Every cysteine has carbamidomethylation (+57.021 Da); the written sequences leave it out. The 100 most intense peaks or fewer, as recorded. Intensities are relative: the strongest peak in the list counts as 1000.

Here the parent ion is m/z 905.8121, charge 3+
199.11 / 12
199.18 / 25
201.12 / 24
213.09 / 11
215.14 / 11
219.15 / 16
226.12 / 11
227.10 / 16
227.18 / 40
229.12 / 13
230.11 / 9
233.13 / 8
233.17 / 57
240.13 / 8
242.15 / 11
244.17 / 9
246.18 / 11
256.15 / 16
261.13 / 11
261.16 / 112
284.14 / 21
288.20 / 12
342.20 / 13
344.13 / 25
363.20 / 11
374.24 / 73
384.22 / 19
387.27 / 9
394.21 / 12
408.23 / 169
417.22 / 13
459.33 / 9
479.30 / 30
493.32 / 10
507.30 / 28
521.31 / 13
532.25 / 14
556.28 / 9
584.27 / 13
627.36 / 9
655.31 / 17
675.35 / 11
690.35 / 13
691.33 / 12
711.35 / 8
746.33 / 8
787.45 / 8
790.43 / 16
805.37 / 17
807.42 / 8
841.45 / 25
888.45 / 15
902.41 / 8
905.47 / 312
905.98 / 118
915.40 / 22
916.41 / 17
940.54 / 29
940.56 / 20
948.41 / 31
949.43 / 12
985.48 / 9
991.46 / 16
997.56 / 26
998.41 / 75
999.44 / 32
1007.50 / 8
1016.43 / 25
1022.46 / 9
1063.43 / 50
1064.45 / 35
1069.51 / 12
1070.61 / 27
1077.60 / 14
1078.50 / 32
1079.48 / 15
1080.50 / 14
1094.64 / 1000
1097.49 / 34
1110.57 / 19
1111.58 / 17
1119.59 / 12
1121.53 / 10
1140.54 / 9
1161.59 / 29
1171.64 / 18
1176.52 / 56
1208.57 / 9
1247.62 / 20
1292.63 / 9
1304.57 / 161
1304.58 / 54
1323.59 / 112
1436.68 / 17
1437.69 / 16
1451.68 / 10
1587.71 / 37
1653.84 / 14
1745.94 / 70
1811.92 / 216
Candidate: IFFVPAAGGTEAMETVPGPQNTIVLR (90%)
Modifications: none
Calculated monoisotopic mass: 2714.4102 Da
Intensity explained: 39%
Cleavages seen: 9 of 25
Protein: Collagen alpha-1(XII) chain (col12a1b, A0A8M6YUY1)
Fragment assignments:
1094.64,y10+
408.23,b3+
261.16,b2+
233.17,a2+
479.30,a4+
1161.59,b12+
507.30,b4+
201.12,internal TV
940.56,y8+
1077.60,y10-NH3+
394.21,internal FFV
288.20,y2+
226.12,internal PQ
215.14,internal TI
387.27,y3+
1292.63,b13+
240.13,internal PAA

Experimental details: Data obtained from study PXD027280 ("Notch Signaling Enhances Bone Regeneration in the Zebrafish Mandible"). organism=Danio rerio. Recorded for this sample: material: regenerating mandible tissue. The proteins underwent trypsin digestion. Spectrometer: Q Exactive HF. Fragment peaks have been charge-reduced to 1+ wherever their charge could be determined.